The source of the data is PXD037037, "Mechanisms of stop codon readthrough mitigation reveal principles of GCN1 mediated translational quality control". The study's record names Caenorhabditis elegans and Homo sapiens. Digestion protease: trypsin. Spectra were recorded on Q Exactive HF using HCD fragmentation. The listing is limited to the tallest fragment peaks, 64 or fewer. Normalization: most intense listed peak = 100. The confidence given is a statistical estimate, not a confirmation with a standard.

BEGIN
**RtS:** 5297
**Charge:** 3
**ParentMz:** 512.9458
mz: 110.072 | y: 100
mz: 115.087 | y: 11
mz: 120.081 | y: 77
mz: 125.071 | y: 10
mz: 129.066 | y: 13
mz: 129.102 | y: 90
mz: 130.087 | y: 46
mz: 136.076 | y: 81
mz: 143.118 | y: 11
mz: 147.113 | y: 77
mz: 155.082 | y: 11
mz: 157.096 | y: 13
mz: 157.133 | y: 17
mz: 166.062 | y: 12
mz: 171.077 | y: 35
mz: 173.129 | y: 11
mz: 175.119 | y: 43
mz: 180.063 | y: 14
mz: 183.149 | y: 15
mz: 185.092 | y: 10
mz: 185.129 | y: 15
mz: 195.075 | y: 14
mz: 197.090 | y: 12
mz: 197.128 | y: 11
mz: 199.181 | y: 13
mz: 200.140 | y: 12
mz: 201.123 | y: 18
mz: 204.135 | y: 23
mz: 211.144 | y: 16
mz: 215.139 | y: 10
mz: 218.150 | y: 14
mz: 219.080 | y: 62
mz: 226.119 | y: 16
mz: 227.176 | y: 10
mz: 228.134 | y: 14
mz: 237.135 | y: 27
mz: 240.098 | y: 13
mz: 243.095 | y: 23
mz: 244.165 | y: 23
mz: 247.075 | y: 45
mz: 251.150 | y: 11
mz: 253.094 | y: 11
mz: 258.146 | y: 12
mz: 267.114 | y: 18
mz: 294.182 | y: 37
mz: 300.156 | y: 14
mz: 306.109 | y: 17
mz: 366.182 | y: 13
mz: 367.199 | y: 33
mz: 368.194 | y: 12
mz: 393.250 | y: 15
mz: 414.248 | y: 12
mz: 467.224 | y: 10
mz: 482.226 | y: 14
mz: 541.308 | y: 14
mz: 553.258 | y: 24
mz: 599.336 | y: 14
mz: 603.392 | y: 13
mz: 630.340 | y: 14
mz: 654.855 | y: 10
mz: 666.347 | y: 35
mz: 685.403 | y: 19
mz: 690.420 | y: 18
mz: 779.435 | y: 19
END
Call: NPQAGELHSPIVFK, probability 0.99
Formula: C70H109N19O20; Monoisotopic mass: 1535.8096 Da; Error: +3.9 ppm; Backbone bonds with an ion: 7 of 13; Protein's organism: Caenorhabditis elegans; Order not shown by the fragments: N1-Q3, A4-L7, P10-I11
Fragment ions:
110.072,imm H
120.081,imm F
129.102,y1-H2O
130.087,y1-NH3
147.113,y1
195.075,b2-NH3
197.128,y3++
294.182,y2
300.156,internal GEL
393.250,y3
414.248,y7++
467.224,internal ELHS
599.336,y11++
603.392,y5
654.855,y12-NH3++
690.420,y6